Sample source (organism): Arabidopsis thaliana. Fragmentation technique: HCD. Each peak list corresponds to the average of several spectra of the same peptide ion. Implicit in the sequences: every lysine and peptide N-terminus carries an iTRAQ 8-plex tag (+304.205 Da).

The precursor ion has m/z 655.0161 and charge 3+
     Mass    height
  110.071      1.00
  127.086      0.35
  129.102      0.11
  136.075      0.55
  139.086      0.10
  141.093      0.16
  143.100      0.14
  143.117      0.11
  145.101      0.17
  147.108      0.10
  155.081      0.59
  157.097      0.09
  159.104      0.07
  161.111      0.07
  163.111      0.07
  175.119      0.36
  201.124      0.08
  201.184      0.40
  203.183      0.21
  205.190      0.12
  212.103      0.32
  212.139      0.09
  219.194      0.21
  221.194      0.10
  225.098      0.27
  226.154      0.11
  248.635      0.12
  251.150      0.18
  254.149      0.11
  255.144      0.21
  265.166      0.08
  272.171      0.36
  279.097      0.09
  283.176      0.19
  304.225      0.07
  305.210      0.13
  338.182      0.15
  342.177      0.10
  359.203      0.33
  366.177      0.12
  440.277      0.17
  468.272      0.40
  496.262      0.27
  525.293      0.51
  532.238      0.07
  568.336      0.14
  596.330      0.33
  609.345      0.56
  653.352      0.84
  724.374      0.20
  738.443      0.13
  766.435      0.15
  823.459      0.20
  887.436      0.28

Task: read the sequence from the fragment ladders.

The precursor m/z of 655.0161 at charge 3+ translates to a neutral mass of 1962.026 Da.

The y-ion series, read from the C-terminus, with a start of 19.018 (water plus a proton):
y1 175.119: +156.101 = R
y2 272.171: +97.052 = P
y3 359.203: +87.032 = S
y4 496.262: +137.059 = H
y5 609.345: +113.083 = L/I
y6 724.374: +115.029 = D
y7 887.436: +163.062 = Y
Subtract the last y ion from the whole peptide (MH+): 1075.60 = a gap, not read here

b fragments, read from the N-terminus, starting with one proton (1.007):
b1 468.272: +467.265 = Y with the terminal +304.21
b2 525.293: +57.021 = G
b3 596.330: +71.037 = A
b4 653.352: +57.022 = G
b5 766.435: +113.083 = L/I
b6 823.459: +57.024 = G

Across the two ladders, b 823.459 to the complement of y 887.436: 253.15 = a gap (could be P + R, in either order)

Together the steps give YGAGLG<gap 253.15>YDLHSPR, with each open stretch written as its mass. Leu and Ile weigh the same, so both are written L.

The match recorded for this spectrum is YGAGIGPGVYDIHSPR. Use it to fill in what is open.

253.15 = PGV (calculated 253.143)
The whole peptide comes to 1962.027 Da, against 1962.026 measured.

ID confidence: 99%
What each peak is:
110.071 → imm(H)
127.086 → internal-GP-CO
129.102 → internal-GV-CO
136.075 → imm(Y)
155.081 → internal-GP
157.097 → internal-GV
175.119 → y1
212.103 → internal-GPG
225.098 → internal-HS
248.635 → y4²⁺
251.150 → internal-IH
254.149 → internal-PGV
255.144 → y2-NH3
272.171 → y2
279.097 → internal-YD
305.210 → cleaved tag
338.182 → internal-IHS
342.177 → y3-NH3
359.203 → y3
366.177 → internal-DIH
440.277 → a1
468.272 → b1
496.262 → y4
525.293 → b2
532.238 → internal-PGVYD
568.336 → a3
596.330 → b3
609.345 → y5
653.352 → b4
724.374 → y6
738.443 → a5
766.435 → b5
823.459 → b6
887.436 → y7